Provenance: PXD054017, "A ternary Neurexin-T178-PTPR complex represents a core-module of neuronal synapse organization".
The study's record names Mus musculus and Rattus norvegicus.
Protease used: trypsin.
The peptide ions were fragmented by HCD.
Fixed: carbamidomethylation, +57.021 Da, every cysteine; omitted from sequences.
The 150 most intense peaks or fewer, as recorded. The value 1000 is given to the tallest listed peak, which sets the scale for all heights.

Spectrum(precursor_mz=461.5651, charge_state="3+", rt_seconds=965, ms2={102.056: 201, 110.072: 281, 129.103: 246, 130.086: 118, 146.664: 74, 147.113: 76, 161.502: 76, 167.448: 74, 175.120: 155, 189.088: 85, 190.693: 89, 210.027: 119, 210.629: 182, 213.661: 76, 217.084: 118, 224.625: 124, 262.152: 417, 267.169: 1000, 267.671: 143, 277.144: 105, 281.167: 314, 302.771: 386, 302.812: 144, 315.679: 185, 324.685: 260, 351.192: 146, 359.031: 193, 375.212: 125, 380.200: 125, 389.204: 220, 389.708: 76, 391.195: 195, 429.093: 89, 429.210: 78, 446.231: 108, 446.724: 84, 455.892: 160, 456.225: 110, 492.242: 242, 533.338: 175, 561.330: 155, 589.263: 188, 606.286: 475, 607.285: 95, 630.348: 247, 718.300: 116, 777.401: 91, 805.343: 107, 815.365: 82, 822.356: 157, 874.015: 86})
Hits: {"HRGPLSENTESR": "almost certain"}
Modified residues: none; Formula: C55H91N21O21; Monoisotopic mass: 1381.6698 Da; Error: +2.6 ppm; Cleavages seen: 9 of 11; Taxon: Rattus norvegicus; Observed mass: 1381.673 Da
Fragment matches:
m/z 175.120: y(1)
m/z 262.152: y(2)
m/z 391.195: y(3)
m/z 492.242: y(4)
m/z 606.286: y(5)
m/z 822.356: y(7)
m/z 351.192: b(3)
m/z 224.625: b(4)(2+)
m/z 561.330: b(5)
m/z 281.167: b(5)(2+)
m/z 324.685: b(6)(2+)
m/z 777.401: b(7)
m/z 389.204: b(7)(2+)
m/z 446.231: b(8)(2+)
m/z 589.263: y(5)-NH3
m/z 718.300: y(6)-NH3
m/z 805.343: y(7)-NH3
m/z 277.144: b(2)-NH3
m/z 630.348: b(6)-H2O
m/z 315.679: b(6)-H2O(2+)
m/z 380.200: b(7)-H2O(2+)
m/z 455.892: p-NH3(3+)
m/z 189.088: internal SE-CO
m/z 217.084: internal SE
m/z 102.056: E immonium
m/z 110.072: H immonium
m/z 389.708: b(7)(2+) 13C
m/z 456.225: p-NH3(3+) 13C
m/z 607.285: y(5) 13C